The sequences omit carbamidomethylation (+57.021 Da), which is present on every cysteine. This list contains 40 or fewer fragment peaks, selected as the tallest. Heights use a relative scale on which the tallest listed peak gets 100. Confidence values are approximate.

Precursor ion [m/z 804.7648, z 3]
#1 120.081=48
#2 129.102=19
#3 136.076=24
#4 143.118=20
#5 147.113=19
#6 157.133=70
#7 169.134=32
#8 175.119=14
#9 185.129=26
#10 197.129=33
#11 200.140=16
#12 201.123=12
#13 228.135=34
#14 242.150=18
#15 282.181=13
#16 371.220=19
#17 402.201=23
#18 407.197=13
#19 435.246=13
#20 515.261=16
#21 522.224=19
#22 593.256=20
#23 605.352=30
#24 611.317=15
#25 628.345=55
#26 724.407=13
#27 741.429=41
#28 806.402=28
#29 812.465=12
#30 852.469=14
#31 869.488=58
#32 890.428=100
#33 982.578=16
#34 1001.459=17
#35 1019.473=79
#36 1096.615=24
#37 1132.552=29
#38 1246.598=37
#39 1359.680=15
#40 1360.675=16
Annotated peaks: y1 (147.113), y3 (407.197), y4 (522.224), y5 (593.256), y7++ (402.201), y8 (890.428), y9 (1019.473), y10 (1132.552), y11 (1246.598), y12 (1359.680), b2 (185.129), b3 (282.181), b8 (812.465), y1-H2O (129.102), y9-H2O (1001.459), a2 (157.133), int(PV-CO) (169.134), int(PV) (197.129), int(NL-CO) (200.140), int(NL) (228.135), int(LQ) (242.150), int(PVFGN) (515.261), int(PVFGNL) (628.345), F immonium (120.081), y12 iso1 (1360.675)
Putative peptide: AIPVFGNLLQLNLESPLADMEK (prob. 0.99)
PTMs: none
Elemental formula: C109H178N26O33S
Calculated monoisotopic mass: 2411.2770 Da
Mass error: -1.8 ppm
Share of listed intensity explained: 69%
Cleavages seen: 13 of 21
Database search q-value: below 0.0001
Residues the ladder does not order: A1-I2, V4-L8, L9-Q10, P16-L17, M20-E21

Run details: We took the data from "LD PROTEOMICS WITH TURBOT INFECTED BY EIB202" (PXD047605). Sample source (organism): Scophthalmus maximus. Experimental condition: material: liver lipid droplets; time: 48 hours post-injection; treatment: PBS injection (control). Proteins were cut into peptides with trypsin. Data were collected with HCD fragmentation on Q Exactive HF.